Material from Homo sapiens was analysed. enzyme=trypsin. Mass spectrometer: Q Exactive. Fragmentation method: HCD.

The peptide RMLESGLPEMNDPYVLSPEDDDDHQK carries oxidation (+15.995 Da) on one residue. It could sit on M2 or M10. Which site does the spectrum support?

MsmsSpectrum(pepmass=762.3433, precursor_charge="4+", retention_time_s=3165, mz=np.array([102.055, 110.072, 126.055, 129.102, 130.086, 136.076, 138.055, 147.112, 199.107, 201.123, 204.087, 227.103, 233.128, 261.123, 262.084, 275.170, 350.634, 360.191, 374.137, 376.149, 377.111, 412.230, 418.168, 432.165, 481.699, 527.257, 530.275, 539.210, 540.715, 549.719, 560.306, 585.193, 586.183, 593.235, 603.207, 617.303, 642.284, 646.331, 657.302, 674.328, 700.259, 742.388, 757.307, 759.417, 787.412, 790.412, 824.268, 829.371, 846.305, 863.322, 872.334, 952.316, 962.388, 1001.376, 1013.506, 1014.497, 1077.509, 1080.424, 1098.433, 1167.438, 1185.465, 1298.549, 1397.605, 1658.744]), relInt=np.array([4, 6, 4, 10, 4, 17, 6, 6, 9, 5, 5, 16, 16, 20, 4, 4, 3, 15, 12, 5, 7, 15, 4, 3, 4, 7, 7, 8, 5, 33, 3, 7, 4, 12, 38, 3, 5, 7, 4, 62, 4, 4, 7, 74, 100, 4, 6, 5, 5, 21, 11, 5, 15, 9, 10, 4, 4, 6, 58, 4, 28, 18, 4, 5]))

The peptide is RMLESGLPEM[Oxidation]NDPYVLSPEDDDDHQK; the site is M10. b6 at 674.328, b7 at 787.412 and b9 at 1013.506: consistent with M10, not with M2.

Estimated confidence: almost certain
Fragment matches:
y1: 147.112
y2: 275.170
y3: 412.230
y4: 527.257
y5: 642.284
y6: 757.307
y7: 872.334
y8: 1001.376
y9: 1098.433
y9(2+): 549.719
y10: 1185.465
y10(2+): 593.235
y11: 1298.549
y12: 1397.605
y14(2+): 829.371
b3(2+): 201.123
b4: 530.275
b5: 617.303
b6: 674.328
b7: 787.412
b9: 1013.506
y1-H2O: 129.102
y1-NH3: 130.086
y9-H2O: 1080.424
y9-H2O(2+): 540.715
b6-NH3: 657.302
a6: 646.331
a7: 759.417
int. PE-CO: 199.107
int. PE: 227.103
int. PY-CO: 233.128
int. PY: 261.123
int. M[Oxidation]N: 262.084
int. PYV: 360.191
int. PEM[Oxidation]: 374.137
int. DPY: 376.149
int. M[Oxidation]ND: 377.111
int. PYVLS: 560.306
int. PEM[Oxidation]ND: 603.207
int. PEM[Oxidation]NDP: 700.259
imm E: 102.055
imm H: 110.072
imm Y: 136.076